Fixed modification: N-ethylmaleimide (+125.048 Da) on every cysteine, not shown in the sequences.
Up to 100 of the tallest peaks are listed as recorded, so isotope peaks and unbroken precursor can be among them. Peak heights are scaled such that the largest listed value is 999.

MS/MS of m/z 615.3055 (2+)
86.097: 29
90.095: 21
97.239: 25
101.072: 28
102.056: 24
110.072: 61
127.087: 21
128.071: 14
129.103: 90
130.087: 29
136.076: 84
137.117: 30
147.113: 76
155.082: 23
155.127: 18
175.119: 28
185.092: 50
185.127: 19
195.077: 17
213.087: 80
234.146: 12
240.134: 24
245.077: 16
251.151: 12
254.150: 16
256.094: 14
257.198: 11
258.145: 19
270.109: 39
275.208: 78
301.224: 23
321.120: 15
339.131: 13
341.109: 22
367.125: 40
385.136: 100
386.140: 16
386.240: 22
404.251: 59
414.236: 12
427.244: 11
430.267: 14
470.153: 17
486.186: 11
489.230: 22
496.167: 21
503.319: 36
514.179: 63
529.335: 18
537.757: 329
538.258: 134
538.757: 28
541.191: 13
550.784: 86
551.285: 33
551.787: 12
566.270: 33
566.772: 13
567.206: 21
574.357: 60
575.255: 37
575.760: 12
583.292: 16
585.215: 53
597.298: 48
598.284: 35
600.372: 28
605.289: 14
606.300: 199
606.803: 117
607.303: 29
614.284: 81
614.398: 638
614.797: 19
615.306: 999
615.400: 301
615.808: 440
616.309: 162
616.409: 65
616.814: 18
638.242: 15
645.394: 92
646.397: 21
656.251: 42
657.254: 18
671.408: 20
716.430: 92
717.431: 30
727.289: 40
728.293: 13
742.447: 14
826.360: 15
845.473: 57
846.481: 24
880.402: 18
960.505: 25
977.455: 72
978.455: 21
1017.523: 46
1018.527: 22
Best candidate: [+26.0157]-EGGDEAAAVEKK, probability 55%
Explained peaks: parent^2 615.306; parent^2 13C 615.808; parent-H2O^2 606.300; parent^2 13C2 616.309; parent-H2O^2 13C 606.803; b4 385.136; y6 645.394; y7 716.430; y1-H2O 129.103; b2 213.087; y2 275.208; y1 147.113; b5 514.179; y5 574.357; y3 404.251; y8 845.473; b6 585.215; a2 185.092; y10 1017.523; b7 656.251; b8 727.289; b4-H2O 367.125; b3 270.109; y4 503.319; y7 13C 717.431; y1-NH3 130.087; parent-H2O^2 13C2 607.303; y9 960.505; y8 13C 846.481; Imm-E 102.056; int. EK-H2O 240.134; y10 13C 1018.527; y3-H2O 386.240; y6 13C 646.397; b5-H2O 496.167; b6-H2O 567.206; int. EK 258.145; parent^2 13C3 616.814; b7 13C 657.254; b2-H2O 195.077; b4 13C 386.140; int. DE 245.077; b7-H2O 638.242; b9 826.360; a1 128.071; b8 13C 728.293; y8-H2O^2 414.236; a5 486.186; y2-H2O 257.198

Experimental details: Sample origin: Drosophila melanogaster. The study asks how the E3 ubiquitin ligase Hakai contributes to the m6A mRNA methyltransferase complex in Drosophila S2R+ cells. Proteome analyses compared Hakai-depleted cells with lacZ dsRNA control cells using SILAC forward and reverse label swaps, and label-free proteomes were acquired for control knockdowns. Recorded for this sample: strain: S2R+; material: cells; silac mix: Hakai knockdown (heavy) vs lacZ control knockdown (light), forward. The sample was digested using trypsin. Precursors were fragmented using HCD; instrument: Q Exactive Plus.